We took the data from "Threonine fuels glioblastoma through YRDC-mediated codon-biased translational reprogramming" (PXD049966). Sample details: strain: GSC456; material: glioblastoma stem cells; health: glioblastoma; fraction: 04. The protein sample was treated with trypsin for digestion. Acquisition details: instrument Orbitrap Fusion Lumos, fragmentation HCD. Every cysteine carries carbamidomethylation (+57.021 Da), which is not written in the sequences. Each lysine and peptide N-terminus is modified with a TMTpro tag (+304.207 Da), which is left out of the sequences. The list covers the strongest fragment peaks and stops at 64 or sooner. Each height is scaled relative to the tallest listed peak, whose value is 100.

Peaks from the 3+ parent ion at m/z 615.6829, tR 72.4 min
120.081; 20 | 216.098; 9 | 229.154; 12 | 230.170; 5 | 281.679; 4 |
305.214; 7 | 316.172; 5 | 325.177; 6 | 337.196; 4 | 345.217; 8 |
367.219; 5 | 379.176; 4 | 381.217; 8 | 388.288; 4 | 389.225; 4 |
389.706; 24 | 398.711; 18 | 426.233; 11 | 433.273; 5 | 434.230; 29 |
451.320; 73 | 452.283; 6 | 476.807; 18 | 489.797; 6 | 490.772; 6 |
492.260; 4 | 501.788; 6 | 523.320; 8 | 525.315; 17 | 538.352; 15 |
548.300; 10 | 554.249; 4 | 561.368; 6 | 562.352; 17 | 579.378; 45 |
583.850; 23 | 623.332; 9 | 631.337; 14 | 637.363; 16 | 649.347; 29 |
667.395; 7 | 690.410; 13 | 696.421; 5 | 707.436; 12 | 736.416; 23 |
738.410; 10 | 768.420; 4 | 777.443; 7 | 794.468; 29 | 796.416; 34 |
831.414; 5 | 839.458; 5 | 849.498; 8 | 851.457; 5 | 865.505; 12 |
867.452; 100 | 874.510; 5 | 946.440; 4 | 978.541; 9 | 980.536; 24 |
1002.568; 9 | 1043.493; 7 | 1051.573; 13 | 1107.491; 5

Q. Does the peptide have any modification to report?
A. No.

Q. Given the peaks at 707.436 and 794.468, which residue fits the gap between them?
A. Taking the difference yields 87.032, in agreement with serine (S), residue mass 87.032.

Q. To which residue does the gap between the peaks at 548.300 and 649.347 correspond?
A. Observed difference: 101.047. Matching residue: threonine (T). Residue mass: 101.048.

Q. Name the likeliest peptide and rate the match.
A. QDTFALASQQK
Reliability: firm, 99%

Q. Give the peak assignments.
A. y1 (451.320), y2 (579.378), y3 (707.436), y4 (794.468), y5 (865.505), y6++ (489.797), y7++ (525.315), b1 (433.273), b2 (548.300), b3 (649.347), b4 (796.416), b5 (867.452), b6 (980.536), b7 (1051.573), y2-H2O (561.368), y2-NH3 (562.352), y2-NH3++ (281.679), y3-NH3 (690.410), y4-NH3 (777.443), y4-NH3++ (389.225), b3-H2O (631.337), a4 (768.420), a5 (839.458), int. SQ (216.098), imm(F) (120.081), tag ion (305.214)